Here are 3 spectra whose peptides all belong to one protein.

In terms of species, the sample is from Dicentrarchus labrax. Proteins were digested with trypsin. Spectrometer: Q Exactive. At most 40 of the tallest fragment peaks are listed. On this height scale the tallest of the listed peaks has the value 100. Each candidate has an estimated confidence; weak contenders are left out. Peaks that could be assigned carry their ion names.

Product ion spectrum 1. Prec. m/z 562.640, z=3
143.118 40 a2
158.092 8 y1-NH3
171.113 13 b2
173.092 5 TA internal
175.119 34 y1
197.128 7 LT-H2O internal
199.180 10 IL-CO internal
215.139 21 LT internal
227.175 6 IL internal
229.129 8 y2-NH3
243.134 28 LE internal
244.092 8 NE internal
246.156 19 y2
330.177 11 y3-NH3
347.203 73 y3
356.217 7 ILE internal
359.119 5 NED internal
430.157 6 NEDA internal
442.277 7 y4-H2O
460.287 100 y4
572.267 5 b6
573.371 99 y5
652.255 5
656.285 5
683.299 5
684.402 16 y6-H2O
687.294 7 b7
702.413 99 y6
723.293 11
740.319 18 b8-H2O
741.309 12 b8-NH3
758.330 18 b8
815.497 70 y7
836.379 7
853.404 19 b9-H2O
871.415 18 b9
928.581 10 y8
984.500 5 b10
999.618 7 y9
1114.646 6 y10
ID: GLGTNEDAILELLTAR
Posterior probability: 99%
Lower-ranked matches: none close

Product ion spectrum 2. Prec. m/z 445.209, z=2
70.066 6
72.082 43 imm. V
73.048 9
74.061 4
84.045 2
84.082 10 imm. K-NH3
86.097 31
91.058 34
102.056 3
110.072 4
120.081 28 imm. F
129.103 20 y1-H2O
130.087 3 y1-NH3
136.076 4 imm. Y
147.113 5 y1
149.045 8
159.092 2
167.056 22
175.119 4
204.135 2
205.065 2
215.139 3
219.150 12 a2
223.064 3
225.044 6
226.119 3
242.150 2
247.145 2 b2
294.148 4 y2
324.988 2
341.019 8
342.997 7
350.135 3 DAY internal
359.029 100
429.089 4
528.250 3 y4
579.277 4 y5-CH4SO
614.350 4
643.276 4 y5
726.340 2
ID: VFDAYM[Oxidation]K
Posterior probability: 99%
Lower-ranked matches: none close

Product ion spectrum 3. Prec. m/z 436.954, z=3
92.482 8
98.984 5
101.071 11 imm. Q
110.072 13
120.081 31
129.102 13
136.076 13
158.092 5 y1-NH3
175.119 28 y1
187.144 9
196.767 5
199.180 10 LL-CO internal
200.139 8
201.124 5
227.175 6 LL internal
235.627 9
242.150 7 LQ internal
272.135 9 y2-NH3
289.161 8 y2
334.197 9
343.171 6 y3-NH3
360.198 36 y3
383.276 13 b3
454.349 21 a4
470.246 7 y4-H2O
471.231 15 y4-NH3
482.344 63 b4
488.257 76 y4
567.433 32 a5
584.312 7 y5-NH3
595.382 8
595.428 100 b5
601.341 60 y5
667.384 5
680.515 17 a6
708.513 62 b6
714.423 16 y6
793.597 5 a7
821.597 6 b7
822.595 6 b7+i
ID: RLLVILLQANR
Posterior probability: 99%
Lower-ranked matches: none close

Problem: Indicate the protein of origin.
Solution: Annexin (anxa5b, A0A8C4I3K7).

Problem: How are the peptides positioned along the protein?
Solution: GLGTNEDAILELLTAR (30-45), RLLVILLQANR (151-161), VFDAYMK (207-213).

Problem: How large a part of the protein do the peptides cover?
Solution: Residues covered: 34; residues in the protein: 319; coverage: 11%.